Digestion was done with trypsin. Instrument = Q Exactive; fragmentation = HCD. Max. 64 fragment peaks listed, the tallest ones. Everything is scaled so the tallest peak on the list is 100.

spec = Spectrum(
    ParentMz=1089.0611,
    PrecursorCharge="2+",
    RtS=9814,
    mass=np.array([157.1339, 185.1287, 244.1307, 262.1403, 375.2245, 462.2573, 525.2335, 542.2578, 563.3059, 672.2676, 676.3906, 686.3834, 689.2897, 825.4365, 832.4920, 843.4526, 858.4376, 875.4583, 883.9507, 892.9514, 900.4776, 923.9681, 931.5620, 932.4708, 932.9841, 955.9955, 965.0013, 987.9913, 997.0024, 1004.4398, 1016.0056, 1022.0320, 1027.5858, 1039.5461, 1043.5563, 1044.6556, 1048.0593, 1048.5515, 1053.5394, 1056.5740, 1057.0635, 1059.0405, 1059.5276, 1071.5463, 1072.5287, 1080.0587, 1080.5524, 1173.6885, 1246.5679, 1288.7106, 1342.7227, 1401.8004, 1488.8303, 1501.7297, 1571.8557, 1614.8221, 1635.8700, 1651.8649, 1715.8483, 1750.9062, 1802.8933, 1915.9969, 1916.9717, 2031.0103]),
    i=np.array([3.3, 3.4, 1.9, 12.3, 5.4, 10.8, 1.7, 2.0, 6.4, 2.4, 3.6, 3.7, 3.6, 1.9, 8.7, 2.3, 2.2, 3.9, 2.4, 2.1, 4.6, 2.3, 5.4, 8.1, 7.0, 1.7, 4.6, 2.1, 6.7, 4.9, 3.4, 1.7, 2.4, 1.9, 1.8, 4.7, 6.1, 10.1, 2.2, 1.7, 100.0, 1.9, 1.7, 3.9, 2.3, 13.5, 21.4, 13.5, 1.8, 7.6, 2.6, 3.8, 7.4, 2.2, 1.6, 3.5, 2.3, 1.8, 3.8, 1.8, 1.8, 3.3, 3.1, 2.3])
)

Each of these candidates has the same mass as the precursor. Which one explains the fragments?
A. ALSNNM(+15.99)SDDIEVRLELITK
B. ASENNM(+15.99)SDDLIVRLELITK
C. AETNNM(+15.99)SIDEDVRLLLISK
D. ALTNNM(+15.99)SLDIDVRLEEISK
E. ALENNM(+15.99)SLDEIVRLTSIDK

Answer: E

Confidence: 0.99
Identified fragments: {"a2": 157.13, "b2": 185.13, "y2-H2O": 244.13, "y2": 262.14, "y3": 375.22, "y4": 462.26, "b5-NH3": 525.23, "b5": 542.26, "y5": 563.31, "b6-NH3": 672.27, "y6": 676.39, "b6": 689.29, "y7": 832.49, "b15(2+)": 858.44, "y15(2+)": 875.46, "b16-H2O(2+)": 892.95, "y16-CH4SO(2+)": 900.48, "y16-NH3(2+)": 923.97, "y8": 931.56, "y16(2+)": 932.47, "y17-CH4SO(2+)": 965.00, "y17-H2O(2+)": 987.99, "y17(2+)": 997.00, "b9": 1004.44, "b18(2+)": 1016.01, "y9": 1044.66, "y18(2+)": 1053.54, "prec-CH4SO(2+)": 1057.06, "prec-H2O(2+)": 1080.06, "prec-NH3(2+)": 1080.55, "y10": 1173.69, "b11": 1246.57, "y11": 1288.71, "y12": 1401.80, "y13": 1488.83, "b13": 1501.73, "b14": 1614.82, "y14": 1635.87, "b15-CH4SO": 1651.86, "b15": 1715.85, "b16": 1802.89, "b17": 1916.00, "b18": 2031.01}